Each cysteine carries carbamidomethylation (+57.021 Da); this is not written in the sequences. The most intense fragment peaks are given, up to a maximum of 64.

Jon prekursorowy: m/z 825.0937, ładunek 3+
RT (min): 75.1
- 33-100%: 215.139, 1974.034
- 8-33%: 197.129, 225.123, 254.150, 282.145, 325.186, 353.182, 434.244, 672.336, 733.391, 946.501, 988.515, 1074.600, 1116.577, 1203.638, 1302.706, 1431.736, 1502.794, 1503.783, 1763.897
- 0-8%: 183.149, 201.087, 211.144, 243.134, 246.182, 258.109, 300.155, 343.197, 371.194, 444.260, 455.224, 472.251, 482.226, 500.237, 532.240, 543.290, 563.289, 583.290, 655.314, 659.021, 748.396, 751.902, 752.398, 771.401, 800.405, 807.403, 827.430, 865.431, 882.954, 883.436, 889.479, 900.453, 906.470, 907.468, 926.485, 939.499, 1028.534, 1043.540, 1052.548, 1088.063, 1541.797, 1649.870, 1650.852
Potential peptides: {"ELGAEPLNFAEVEKGGVGLEGMVK": "99%"}
Modified residues: none | Molecular formula: C109H177N27O36S | Calculated monoisotopic mass: 2472.2570 Da | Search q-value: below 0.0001 | Source protein: S-(Hydroxymethyl)glutathione dehydrogenase (SMACR_00118, A0A8S8ZQR7) | Residues: 231-254 | Measured neutral mass: 2472.259 Da
What each peak is:
y19 1974.034
a2 215.139
internal PLN 325.186
y10 946.501
b2-H2O 225.123
y12 1203.638
y17 1763.897
b4-H2O 353.182
y5 2+ 282.145
y13 1302.706
y11 1074.600
y7 733.391
y14 1431.736
y4 434.244
internal PLNFAE 672.336
y15 1502.794
internal GAE 258.109
b3 300.155
y20-NH3 2+ 1043.540
b2 243.134
y2 246.182
y5 563.289
internal PL-CO 183.149
internal AE 201.087
y9 889.479
internal PL 211.144
y16 1649.870
b4 371.194
internal PLNFA 543.290
b5 500.237
a4 343.197
b5-H2O 482.226
y15 2+ 751.902

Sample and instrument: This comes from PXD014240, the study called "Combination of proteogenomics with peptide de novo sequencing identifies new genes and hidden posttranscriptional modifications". The biological source of the sample is Sordaria macrospora. Recorded for this sample: strain: R19027 (wild type); genotype: wild type; genome: PRJNA391581; material: mycelium; time: 7 days; medium: BMM liquid medium; method: trypsin digestion, pH 8. The digesting enzyme was trypsin.